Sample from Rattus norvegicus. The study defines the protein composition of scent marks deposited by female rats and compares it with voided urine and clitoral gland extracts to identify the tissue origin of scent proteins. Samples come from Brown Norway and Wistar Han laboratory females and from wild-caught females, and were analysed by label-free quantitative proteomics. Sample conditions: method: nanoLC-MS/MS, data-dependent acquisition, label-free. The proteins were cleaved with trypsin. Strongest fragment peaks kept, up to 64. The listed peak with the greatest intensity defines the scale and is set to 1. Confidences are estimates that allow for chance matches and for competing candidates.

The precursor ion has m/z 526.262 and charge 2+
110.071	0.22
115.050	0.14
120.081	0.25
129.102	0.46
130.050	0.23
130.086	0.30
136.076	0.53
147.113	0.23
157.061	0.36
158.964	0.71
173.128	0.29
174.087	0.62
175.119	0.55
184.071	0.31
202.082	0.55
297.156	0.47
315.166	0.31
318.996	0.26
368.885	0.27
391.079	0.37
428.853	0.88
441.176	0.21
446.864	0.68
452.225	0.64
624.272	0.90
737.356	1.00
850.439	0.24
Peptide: NSIIGDNYR
Reliability: 99%
Calculated monoisotopic mass: 1050.5094 Da | Cleavages seen: 5 of 8 | From protein: Meprin A subunit beta (Mep1b, P28826) | Residues: 63-71 | Precursor neutral mass: 1050.509 Da | Residues the ladder does not order: N1-S2, G5-D6, N7-Y8
Peaks accounted for: [(737.356, "y6"), (624.272, "y5"), (452.225, "y3"), (174.087, "a2"), (202.082, "b2"), (175.119, "y1"), (136.076, "immonium Y"), (297.156, "b3-H2O"), (315.166, "b3"), (184.071, "b2-H2O"), (850.439, "y7")]